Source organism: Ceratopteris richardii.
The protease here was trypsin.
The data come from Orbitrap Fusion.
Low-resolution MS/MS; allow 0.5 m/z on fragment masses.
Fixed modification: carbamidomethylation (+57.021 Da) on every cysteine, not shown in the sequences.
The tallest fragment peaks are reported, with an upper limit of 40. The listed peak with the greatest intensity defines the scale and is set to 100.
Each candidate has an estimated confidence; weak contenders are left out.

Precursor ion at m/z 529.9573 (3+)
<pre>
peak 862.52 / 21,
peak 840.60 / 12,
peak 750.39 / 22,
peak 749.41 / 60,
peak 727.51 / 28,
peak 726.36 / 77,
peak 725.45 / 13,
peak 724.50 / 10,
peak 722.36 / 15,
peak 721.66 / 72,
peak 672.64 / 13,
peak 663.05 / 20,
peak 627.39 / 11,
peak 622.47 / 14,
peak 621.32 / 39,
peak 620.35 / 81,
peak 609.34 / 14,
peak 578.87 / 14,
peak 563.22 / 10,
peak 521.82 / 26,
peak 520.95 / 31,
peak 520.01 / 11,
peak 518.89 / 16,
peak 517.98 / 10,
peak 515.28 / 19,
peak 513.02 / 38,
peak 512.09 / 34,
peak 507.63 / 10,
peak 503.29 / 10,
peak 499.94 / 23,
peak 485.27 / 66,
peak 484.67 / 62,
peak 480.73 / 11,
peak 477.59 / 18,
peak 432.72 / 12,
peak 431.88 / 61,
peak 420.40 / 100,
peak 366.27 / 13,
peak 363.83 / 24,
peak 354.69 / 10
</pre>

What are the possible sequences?
HVVFGSVIEGMSVVK
Confidence: 0.99
Next best: -

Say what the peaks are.
b_8++	420.40
y_6	620.35
b_7 or y_14++	726.36
b_14++	721.66
b_9++	484.67
y_8++	431.88
y_7	749.41
y_6 isotope	621.32
b_7++	363.83
y_7 isotope	750.39
y_8	862.52
b_13-H2O++	663.05
b_6-H2O	609.34
b_11++	578.87
y_5	563.22
b_7-H2O++	354.69

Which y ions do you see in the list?
y5, y6, y7 and y8.

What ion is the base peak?
m/z: 420.40 | Ion: b_8++ | Description: the first 8 residues (HVVFGSVI), charge 2+

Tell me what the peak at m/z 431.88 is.
The ion y_8++ accounts for m/z 431.88: the last 8 residues (IEGMSVVK), charge 2+.

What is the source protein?
Peptidyl-prolyl cis-trans isomerase (KP509_01G091900, A0A8T2VLW3), residues 133 to 147.